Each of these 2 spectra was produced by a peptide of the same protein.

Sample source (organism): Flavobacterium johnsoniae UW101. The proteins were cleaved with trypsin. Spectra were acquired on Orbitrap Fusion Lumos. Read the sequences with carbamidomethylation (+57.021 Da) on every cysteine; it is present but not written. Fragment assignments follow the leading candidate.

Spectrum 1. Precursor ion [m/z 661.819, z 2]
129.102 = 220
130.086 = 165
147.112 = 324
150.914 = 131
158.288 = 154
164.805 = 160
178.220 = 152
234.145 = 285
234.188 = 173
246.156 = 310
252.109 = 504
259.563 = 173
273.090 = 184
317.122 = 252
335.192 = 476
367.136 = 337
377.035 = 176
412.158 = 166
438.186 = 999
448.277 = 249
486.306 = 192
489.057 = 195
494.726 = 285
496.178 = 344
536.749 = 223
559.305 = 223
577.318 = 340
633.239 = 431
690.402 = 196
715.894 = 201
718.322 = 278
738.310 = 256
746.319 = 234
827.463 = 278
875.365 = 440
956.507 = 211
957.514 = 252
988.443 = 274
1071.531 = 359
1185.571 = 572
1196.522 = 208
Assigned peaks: y1 (147.112), y2 (234.145), y3 (335.192), y4 (448.277), y5 (577.318), y6 (690.402), y7 (827.463), y8 (956.507), y9 (1071.531), y10 (1185.571), b2 (252.109), b3 (367.136), b4 (496.178), b5 (633.239), b5(2+) (317.122), b6 (746.319), b7 (875.365), b7(2+) (438.186), b8 (988.443), b8(2+) (494.726), y1-H2O (129.102), y1-NH3 (130.086), y5-H2O (559.305), a6 (718.322), y8+i (957.514)
Proposed sequence: HNDEHIELTSK
Estimated confidence: 99%

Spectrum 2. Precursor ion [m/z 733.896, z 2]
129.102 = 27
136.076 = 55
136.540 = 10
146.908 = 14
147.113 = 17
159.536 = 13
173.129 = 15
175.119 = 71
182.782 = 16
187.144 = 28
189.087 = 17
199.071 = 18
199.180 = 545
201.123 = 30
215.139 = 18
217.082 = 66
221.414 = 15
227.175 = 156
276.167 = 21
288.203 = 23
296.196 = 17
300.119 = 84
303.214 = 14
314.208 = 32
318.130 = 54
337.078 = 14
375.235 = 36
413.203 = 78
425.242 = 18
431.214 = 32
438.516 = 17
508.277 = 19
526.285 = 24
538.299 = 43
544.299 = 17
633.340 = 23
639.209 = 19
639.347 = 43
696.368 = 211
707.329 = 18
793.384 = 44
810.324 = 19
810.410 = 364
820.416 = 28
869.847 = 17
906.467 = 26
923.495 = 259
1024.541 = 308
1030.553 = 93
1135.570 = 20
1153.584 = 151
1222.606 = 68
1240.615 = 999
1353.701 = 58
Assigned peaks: y1 (175.119), y2 (288.203), y3 (375.235), y4 (538.299), y5 (639.347), y6 (696.368), y7 (810.410), y8 (923.495), y9 (1024.541), y10 (1153.584), y11 (1240.615), y12 (1353.701), b2 (227.175), b3 (314.208), b5 (544.299), y7-NH3 (793.384), y8-NH3 (906.467), y10-H2O (1135.570), y11-H2O (1222.606), b3-H2O (296.196), b4-H2O (425.242), b5-H2O (526.285), a2 (199.180), internal IS-CO (173.129), internal TL-CO (187.144), internal SE-CO (189.087), internal SE-H2O (199.071), internal IS (201.123), internal TL (215.139), internal SE (217.082), internal SET-H2O (300.119), internal SET (318.130), internal ISET (431.214), immonium Y (136.076)
Proposed sequence: IISETLNGTYSIR
Estimated confidence: 99%

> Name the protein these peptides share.
Pectin or pectate lyase-like protein Polysaccharide lyase family 1 (Fjoh_2456, A5FH37).

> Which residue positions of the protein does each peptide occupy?
HNDEHIELTSK (224-234), IISETLNGTYSIR (655-667).

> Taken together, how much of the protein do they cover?
24 of 919 residues, which is 3%.